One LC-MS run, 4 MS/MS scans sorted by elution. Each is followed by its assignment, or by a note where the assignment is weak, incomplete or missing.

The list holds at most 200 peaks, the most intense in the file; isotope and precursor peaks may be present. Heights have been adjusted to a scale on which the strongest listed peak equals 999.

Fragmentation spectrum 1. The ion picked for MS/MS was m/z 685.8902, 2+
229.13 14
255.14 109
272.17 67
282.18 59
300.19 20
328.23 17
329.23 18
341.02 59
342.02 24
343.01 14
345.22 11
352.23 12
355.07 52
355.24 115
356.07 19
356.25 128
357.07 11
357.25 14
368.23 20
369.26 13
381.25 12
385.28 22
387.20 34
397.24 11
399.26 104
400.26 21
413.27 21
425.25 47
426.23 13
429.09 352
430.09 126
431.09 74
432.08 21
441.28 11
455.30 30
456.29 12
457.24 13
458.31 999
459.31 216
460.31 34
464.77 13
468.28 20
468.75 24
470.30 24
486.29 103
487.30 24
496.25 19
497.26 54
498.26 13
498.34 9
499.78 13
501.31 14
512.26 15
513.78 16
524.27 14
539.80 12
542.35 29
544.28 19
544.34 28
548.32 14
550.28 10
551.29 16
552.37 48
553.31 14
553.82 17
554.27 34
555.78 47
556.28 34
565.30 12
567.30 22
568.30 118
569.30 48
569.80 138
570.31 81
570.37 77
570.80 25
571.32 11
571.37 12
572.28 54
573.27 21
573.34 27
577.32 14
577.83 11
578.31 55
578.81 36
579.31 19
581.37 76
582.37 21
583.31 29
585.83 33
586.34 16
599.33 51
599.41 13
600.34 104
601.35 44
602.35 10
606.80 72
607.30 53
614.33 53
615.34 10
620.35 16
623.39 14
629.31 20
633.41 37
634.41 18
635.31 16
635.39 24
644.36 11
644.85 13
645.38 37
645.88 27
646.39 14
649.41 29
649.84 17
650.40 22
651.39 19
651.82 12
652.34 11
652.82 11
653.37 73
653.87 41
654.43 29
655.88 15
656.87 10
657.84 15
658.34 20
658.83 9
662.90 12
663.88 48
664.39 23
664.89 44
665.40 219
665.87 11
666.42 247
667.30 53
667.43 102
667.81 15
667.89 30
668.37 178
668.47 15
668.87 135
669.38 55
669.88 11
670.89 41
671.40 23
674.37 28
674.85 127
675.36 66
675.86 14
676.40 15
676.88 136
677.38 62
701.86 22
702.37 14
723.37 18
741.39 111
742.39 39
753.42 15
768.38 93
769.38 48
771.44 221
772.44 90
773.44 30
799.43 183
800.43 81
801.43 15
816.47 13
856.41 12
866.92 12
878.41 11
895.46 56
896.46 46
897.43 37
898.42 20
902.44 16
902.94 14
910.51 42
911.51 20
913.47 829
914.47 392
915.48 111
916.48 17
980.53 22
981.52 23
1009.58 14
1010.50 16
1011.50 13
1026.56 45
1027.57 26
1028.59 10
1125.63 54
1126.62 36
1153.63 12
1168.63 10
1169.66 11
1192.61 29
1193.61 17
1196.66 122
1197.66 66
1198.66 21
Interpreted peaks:
m/z 229.13: y2-NH3+
m/z 345.22: y3+
m/z 426.23: b5-H2O+
m/z 441.28: y4-NH3+
m/z 457.24: b9++
m/z 458.31: y4+
m/z 459.31: y4+ isotope
m/z 460.31: y4+ 2nd isotope
m/z 513.78: b10++
m/z 548.32: y10-H2O++
m/z 573.34: y5+
m/z 577.32: y11-NH3++
m/z 583.31: b6-NH3+
m/z 585.83: y11++
m/z 586.34: y11++ isotope
m/z 600.34: b6+
m/z 601.35: b6+ isotope
m/z 602.35: b6+ 2nd isotope
m/z 620.35: y12-H2O++
m/z 674.37: y6+
m/z 676.88: precursor-H2O++
m/z 677.38: precursor-H2O++ isotope
m/z 753.42: y7-H2O+
m/z 771.44: y7+
m/z 772.44: y7+ isotope
m/z 773.44: y7+ 2nd isotope
m/z 895.46: b9-H2O+
m/z 896.46: b9-H2O+ isotope
m/z 910.51: y8-NH3+
m/z 911.51: y8-NH3+ isotope
m/z 913.47: b9+
m/z 914.47: b9+ isotope
m/z 915.48: b9+ 2nd isotope
m/z 916.48: b9+ 3rd isotope
m/z 1009.58: y9-NH3+
m/z 1026.56: b10+
m/z 1125.63: b11+
m/z 1153.63: y11-NH3+
m/z 1196.66: b12+
m/z 1197.66: b12+ isotope
m/z 1198.66: b12+ 2nd isotope
Interpretation: LSGSVRPTDIVAR
Certainty: 98%
Also possible: -
Molecular formula: C58H103N19O19

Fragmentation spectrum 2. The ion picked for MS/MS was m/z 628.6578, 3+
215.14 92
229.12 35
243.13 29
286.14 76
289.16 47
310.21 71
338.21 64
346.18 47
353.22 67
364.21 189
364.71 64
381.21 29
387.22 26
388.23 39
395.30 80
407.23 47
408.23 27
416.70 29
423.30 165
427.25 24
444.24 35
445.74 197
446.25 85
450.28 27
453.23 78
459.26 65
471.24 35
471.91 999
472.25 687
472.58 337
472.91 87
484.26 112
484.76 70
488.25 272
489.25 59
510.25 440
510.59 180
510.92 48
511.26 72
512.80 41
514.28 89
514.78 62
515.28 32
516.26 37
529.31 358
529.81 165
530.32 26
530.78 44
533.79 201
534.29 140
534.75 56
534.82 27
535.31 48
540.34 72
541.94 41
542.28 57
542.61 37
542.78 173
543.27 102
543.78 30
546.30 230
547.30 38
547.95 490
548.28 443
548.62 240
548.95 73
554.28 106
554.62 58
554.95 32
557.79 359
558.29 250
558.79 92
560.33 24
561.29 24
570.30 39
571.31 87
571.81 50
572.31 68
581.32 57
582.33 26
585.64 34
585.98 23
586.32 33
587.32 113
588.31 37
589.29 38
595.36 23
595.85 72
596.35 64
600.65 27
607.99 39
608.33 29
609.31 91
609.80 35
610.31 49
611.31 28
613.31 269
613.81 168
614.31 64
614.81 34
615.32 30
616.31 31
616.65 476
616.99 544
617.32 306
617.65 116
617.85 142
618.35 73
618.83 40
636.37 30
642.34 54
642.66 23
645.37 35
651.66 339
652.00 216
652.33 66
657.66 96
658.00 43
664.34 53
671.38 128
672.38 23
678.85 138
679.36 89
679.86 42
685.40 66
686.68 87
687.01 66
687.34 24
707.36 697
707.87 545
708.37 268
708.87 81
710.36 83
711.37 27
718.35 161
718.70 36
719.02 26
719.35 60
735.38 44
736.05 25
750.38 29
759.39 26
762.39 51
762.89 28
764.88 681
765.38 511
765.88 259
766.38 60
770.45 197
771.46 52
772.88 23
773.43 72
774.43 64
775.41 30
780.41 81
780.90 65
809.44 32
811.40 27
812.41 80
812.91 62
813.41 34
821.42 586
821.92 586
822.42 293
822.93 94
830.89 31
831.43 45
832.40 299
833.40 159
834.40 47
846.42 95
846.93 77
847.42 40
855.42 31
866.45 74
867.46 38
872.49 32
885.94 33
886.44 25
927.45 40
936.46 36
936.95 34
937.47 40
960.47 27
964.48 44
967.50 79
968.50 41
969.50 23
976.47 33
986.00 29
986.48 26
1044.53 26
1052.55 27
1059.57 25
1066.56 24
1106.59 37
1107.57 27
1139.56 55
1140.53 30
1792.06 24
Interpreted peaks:
m/z 215.14: a2+
m/z 243.13: b2+
m/z 286.14: internal LDG
m/z 338.21: b3-H2O+
m/z 364.21: y6++
m/z 364.71: y6++ isotope
m/z 445.74: y7++
m/z 446.25: y7++ isotope
m/z 453.23: b4-H2O+
m/z 471.24: b4+
m/z 510.25: b5-H2O+
m/z 511.26: b5-H2O+ isotope
m/z 514.28: y8++
m/z 514.78: y8++ isotope
m/z 515.28: y8++ 2nd isotope
m/z 547.95: y14+++
m/z 548.28: y14+++ isotope
m/z 548.62: y14+++ 2nd isotope
m/z 548.95: y14+++ 3rd isotope
m/z 557.79: y9++
m/z 558.29: y9++ isotope
m/z 558.79: y9++ 2nd isotope
m/z 585.64: y15+++
m/z 585.98: y15+++ isotope
m/z 586.32: y15+++ 2nd isotope
m/z 613.31: y10-H2O++
m/z 613.81: y10-H2O++ isotope
m/z 614.31: y10-H2O++ 2nd isotope
m/z 614.81: y10-H2O++ 3rd isotope
m/z 678.85: y11++
m/z 679.36: y11++ isotope
m/z 679.86: y11++ 2nd isotope
m/z 707.36: y12++
m/z 707.87: y12++ isotope
m/z 708.37: y12++ 2nd isotope
m/z 708.87: y12++ 3rd isotope
m/z 764.88: y13++
m/z 765.38: y13++ isotope
m/z 765.88: y13++ 2nd isotope
m/z 766.38: y13++ 3rd isotope
m/z 812.41: y14-H2O++
m/z 812.91: y14-H2O++ isotope
m/z 813.41: y14-H2O++ 2nd isotope
m/z 821.42: y14++
m/z 821.92: y14++ isotope
m/z 822.42: y14++ 2nd isotope
m/z 822.93: y14++ 3rd isotope
m/z 846.42: b15-H2O++
m/z 846.93: b15-H2O++ isotope
m/z 847.42: b15-H2O++ 2nd isotope
m/z 976.47: b9-H2O+
Interpretation: EILDGLESHYPGIRER
Certainty: 99%
Also possible: -
Molecular formula: C82H130N24O27

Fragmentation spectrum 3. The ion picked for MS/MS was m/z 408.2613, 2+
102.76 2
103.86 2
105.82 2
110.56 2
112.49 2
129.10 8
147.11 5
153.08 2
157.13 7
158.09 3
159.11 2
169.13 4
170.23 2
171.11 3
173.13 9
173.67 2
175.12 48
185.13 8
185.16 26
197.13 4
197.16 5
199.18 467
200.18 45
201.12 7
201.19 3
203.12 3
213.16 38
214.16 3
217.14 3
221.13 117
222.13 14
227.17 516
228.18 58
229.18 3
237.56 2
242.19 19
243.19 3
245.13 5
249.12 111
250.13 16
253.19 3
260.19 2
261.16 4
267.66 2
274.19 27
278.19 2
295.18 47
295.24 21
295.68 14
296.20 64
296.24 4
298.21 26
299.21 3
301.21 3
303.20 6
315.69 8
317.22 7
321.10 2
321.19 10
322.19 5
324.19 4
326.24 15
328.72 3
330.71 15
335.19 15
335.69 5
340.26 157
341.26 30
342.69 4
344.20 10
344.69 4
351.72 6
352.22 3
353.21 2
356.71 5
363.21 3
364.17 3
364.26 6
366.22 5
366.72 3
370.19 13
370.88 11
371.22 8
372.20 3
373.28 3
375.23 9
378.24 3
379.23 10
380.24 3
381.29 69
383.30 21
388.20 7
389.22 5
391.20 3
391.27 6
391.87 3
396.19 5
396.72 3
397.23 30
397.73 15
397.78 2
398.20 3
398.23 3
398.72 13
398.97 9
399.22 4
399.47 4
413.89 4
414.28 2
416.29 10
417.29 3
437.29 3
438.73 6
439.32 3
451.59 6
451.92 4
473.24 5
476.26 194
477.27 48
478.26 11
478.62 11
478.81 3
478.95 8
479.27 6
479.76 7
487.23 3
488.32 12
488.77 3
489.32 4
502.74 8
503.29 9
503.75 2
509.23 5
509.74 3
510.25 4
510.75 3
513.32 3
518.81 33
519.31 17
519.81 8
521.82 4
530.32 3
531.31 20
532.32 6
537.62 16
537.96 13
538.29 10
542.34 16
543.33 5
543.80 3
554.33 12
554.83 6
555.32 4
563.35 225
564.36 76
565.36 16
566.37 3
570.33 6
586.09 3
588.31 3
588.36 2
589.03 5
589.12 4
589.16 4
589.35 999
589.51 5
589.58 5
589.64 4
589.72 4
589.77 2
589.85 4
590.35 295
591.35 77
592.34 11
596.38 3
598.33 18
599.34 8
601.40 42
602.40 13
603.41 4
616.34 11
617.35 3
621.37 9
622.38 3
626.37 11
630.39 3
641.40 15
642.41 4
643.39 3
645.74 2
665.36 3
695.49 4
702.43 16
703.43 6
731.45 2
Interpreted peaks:
m/z 157.13: internal LA-CO
m/z 158.09: y1-NH3+
m/z 175.12: y1+
m/z 185.13: internal LA
m/z 199.18: a2+
m/z 200.18: a2+ isotope
m/z 201.19: a2+ 2nd isotope
m/z 227.17: b2+
m/z 228.18: b2+ isotope
m/z 229.18: b2+ 2nd isotope
m/z 274.19: y2+
m/z 295.18: y5++
m/z 295.68: y5++ isotope
m/z 298.21: internal LLA
m/z 299.21: internal LLA isotope
m/z 340.26: b3+
m/z 341.26: b3+ isotope
m/z 351.72: y6++
m/z 352.22: y6++ isotope
m/z 388.20: y3-NH3+
m/z 476.26: y4+
m/z 477.27: y4+ isotope
m/z 542.34: b5+
m/z 543.33: b5+ isotope
m/z 589.35: y5+
m/z 641.40: b6+
m/z 642.41: b6+ isotope
m/z 702.43: y6+
m/z 703.43: y6+ isotope
Interpretation: LLLAMVR
Certainty: 65%
Also possible: -

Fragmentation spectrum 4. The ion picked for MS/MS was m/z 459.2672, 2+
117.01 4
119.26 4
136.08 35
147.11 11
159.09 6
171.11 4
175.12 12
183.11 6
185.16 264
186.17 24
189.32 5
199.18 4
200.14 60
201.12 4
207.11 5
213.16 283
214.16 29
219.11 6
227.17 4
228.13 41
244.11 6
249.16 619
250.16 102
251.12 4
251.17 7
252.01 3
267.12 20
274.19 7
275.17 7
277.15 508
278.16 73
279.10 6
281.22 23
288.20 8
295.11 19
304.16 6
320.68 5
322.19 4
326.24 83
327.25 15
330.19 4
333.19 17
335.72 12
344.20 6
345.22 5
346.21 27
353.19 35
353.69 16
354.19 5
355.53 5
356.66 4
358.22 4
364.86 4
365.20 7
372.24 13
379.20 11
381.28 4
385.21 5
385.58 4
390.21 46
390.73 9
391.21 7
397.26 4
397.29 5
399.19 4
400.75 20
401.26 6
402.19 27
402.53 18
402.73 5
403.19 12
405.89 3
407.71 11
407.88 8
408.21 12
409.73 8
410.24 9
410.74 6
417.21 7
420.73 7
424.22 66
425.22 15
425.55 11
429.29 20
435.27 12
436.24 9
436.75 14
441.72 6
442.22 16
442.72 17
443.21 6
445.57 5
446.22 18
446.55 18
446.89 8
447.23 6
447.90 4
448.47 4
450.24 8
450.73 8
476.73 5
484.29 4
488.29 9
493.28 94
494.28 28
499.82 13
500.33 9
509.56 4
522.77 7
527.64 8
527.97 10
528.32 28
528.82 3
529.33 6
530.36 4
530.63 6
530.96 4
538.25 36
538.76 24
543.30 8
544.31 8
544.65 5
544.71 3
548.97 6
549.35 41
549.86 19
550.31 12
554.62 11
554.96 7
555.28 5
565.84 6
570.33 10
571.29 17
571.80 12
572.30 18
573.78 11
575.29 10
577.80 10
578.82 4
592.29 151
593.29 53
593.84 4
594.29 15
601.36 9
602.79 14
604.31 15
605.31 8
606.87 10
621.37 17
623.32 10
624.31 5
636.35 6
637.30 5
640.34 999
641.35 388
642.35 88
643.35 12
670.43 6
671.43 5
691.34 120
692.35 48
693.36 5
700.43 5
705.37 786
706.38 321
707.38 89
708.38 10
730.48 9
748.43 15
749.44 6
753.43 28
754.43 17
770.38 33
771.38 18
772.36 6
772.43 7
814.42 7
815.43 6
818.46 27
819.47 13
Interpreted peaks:
m/z 147.11: y1+
m/z 159.09: imm(W)
m/z 185.16: a2+
m/z 186.17: a2+ isotope
m/z 213.16: b2+
m/z 214.16: b2+ isotope
m/z 326.24: b3+
m/z 327.25: b3+ isotope
m/z 333.19: y2+
m/z 353.19: y6++
m/z 353.69: y6++ isotope
m/z 354.19: y6++ 2nd isotope
m/z 390.21: y3+
m/z 409.73: y7++
m/z 500.33: a5+
m/z 528.32: b5+
m/z 529.33: b5+ isotope
m/z 592.29: y5+
m/z 593.29: y5+ isotope
m/z 705.37: y6+
m/z 706.38: y6+ isotope
m/z 707.38: y6+ 2nd isotope
m/z 708.38: y6+ 3rd isotope
m/z 818.46: y7+
m/z 819.47: y7+ isotope
Interpretation: VLIMAGWK
Certainty: 80%
Also possible: -

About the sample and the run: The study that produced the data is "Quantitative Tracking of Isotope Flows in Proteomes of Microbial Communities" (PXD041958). The study develops a proteomic stable isotope probing method that identifies and quantifies 15N incorporation into thousands of proteins from microbial community samples. It was validated with acid mine drainage biofilm standards of known 15N enrichment and then used to follow 15N flow from established into regrowing biofilms over time. These runs are repeat injections of one dynamic SIP sample at the first time point. Chemoautotrophic acid mine drainage biofilms grown in laboratory bioreactors with (15NH4)2SO4 as nitrogen source; whole-cell protein extract digested and analysed by LC-MS/MS on an LTQ Orbitrap Velos with Orbitrap MS2. Protease used: trypsin. Setup: LTQ Orbitrap Velos, CID.